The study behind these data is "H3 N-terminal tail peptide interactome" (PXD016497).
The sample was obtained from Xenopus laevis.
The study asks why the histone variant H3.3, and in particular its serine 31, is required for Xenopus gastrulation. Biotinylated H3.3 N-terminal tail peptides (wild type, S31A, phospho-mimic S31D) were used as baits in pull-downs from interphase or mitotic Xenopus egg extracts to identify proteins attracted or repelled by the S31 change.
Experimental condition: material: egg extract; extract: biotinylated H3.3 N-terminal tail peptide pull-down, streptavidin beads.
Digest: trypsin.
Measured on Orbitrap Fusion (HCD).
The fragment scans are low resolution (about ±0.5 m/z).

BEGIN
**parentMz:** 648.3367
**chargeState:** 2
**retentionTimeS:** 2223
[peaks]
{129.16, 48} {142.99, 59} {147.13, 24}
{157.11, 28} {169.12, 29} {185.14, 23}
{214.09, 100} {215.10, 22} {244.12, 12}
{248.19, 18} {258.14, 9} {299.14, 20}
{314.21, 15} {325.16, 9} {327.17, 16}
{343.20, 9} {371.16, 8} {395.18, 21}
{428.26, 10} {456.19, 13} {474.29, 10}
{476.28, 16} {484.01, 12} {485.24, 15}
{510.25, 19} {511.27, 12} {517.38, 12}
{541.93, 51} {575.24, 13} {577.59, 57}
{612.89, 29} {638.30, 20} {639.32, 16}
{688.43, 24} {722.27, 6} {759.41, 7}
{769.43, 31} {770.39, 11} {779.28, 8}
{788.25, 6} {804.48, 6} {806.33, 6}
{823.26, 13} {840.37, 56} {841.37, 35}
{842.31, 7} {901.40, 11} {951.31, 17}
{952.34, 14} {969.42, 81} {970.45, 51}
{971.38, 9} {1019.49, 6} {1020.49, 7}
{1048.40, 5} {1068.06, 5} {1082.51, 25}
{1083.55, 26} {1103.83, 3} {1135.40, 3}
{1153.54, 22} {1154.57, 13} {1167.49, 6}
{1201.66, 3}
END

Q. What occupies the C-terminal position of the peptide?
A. Lysine [K].

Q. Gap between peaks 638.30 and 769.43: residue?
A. Measured gap 131.13 versus residue mass 131.04: a match to methionine (M).

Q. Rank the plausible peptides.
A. AAALEAMKDFTK, probability 99%

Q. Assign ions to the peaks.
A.
ion	m/z
y1	147.13
y2	248.19
y3	395.18
y4	510.25
y5	638.30
y6	769.43
y7	840.37
y8	969.42
y8^2+	485.24
y9	1082.51
y9^2+	541.93
y10	1153.54
y10^2+	577.59
y11^2+	612.89
b2	142.99
b3	214.09
b4	327.17
b5	456.19
b9	901.40
b10	1048.40
b11^2+	575.24
y1-18	129.16
y10-18	1135.40
a4	299.14
a5	428.26
a10	1020.49
y6 isotope	770.39
y7 isotope	841.37
y8 isotope	970.45
y10 isotope	1154.57